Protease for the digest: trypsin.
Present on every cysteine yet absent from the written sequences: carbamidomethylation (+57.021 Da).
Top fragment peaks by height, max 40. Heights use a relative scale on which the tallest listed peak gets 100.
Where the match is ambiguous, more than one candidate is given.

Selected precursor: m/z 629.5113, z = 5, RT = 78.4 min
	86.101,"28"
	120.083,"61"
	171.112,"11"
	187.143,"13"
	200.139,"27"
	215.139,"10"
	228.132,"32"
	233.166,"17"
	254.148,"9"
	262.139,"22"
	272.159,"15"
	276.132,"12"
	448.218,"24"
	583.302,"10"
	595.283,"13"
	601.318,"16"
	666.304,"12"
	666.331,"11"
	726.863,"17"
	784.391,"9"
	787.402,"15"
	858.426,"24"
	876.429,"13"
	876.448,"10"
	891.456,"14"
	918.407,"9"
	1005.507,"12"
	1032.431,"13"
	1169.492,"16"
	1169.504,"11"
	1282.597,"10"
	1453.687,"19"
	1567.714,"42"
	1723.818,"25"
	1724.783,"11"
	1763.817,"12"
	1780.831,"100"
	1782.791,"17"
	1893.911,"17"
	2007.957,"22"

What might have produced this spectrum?
VATLTDFGAFLNLGGVDGLLHNHDAFWDK (confidence 99%)

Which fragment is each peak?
[(120.083, "F immonium"), (171.112, "b2"), (187.143, "int(TL-28)"), (200.139, "int(LN-28)"), (215.139, "int(TL)"), (228.132, "int(LN)"), (254.148, "b3-18"), (262.139, "y2"), (272.159, "b3"), (276.132, "int(FGA)"), (448.218, "y3"), (583.302, "b6-18"), (595.283, "y4"), (601.318, "b6"), (666.331, "y5"), (726.863, "y12^2+"), (787.402, "b8-18"), (858.426, "b9-18"), (876.448, "b9"), (918.407, "y7"), (1005.507, "b10-18"), (1169.504, "y9"), (1282.597, "y10"), (1567.714, "y13"), (1723.818, "y15"), (1763.817, "y16-17"), (1780.831, "y16"), (1893.911, "y17"), (2007.957, "y18")]

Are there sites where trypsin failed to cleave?
There are none.

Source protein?
Small ribosomal subunit protein bS1 (rpsA, P56008, Helicobacter pylori), residues 383 to 411.